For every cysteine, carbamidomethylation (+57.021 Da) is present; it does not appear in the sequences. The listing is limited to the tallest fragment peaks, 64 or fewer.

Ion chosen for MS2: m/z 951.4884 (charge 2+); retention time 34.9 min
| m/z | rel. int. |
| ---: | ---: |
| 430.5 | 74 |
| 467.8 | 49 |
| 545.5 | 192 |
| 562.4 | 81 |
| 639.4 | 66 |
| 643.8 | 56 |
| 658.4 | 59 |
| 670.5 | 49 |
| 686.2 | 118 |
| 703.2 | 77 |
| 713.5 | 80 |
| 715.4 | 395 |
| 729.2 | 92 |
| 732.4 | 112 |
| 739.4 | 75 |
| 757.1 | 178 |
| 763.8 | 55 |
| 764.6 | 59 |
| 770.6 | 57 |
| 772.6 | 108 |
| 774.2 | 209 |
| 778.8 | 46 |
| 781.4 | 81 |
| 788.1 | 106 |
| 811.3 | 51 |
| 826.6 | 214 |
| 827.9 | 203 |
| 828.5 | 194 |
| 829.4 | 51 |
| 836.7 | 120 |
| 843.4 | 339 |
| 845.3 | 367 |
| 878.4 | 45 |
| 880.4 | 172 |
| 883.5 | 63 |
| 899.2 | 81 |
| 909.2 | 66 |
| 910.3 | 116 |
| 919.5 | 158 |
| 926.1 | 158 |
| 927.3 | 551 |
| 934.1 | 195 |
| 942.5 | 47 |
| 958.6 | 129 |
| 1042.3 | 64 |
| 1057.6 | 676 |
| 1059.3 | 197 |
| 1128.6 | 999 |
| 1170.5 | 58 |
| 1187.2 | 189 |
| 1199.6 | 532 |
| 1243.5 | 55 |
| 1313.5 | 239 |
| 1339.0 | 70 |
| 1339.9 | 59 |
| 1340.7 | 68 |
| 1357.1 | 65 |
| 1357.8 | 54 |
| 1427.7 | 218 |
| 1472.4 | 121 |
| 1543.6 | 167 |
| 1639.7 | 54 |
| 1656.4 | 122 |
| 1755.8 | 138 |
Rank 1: IVDM[+15.9949]NNAAVDQGIDALVK
Match confidence: 99%
PTMs: oxidation on M4; Molecular formula: C80H136N22O29S; Theoretical neutral mass: 1900.9564 Da; Precursor error: +3.1 ppm; Explained intensity: 69%; Backbone bonds with an ion: 14 of 17; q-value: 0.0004; Protein match: Pyruvate:ferredoxin oxidoreductase (nifJ, A0A1F2PLS7); Organism: Acetobacterium wieringae; Precursor neutral mass: 1900.962 Da; Residues the ladder does not order: I1-D3, L16-V17
Fragment annotation:
- 545.5: y5
- 658.4: y6
- 686.2: b6-NH3
- 703.2: b6
- 715.4: y7
- 757.1: b7-NH3
- 774.2: b7
- 778.8: y15-H2O++
- 788.1: y15++
- 828.5: b8-NH3
- 829.4: b8-NH3 isotope
- 843.4: y8
- 845.3: b8
- 927.3: b9-NH3
- 942.5: parent-H2O++
- 958.6: y9
- 1042.3: b10-NH3
- 1057.6: y10
- 1059.3: b10
- 1128.6: y11
- 1170.5: b11-NH3
- 1187.2: b11
- 1199.6: y12
- 1313.5: y13
- 1340.7: b13-NH3
- 1357.8: b13
- 1427.7: y14
- 1472.4: b14
- 1543.6: b15
- 1639.7: b16-NH3
- 1755.8: b17

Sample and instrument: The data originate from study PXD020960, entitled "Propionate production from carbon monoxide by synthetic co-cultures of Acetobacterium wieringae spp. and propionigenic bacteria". The study covers Acetobacterium wieringae and Anaerotignum neopropionicum DSM 3847. Cell pellets lysed in SDS buffer with sonication; 60 µg protein run shortly on SDS-PAGE, lane cut into four slices, reduced, alkylated, in-gel trypsin digested, C18 cleanup; nanoLC C18 reversed phase, LTQ-Orbitrap XL positive mode, data-dependent CID MS/MS, label-free quantitation. Experimental condition: strain: Acetobacterium wieringae strain JM + Anaerotignum neopropionicum DSM 3847; material: cell pellet; treatment: carbon monoxide with 20 mM acetate; medium: basal medium with 1 mM formate, 0.1 g/L yeast extract, 20 mM acetate, CO/N2/CO2 (50:30:20) headspace; time: day 15; extract: SDS lysate, in-gel trypsin digest; fraction: gel slice 1. Peptides were produced with trypsin as the protease. Ion dissociation was performed by CID. Fragments were measured at unit resolution, so match them within 0.5 m/z.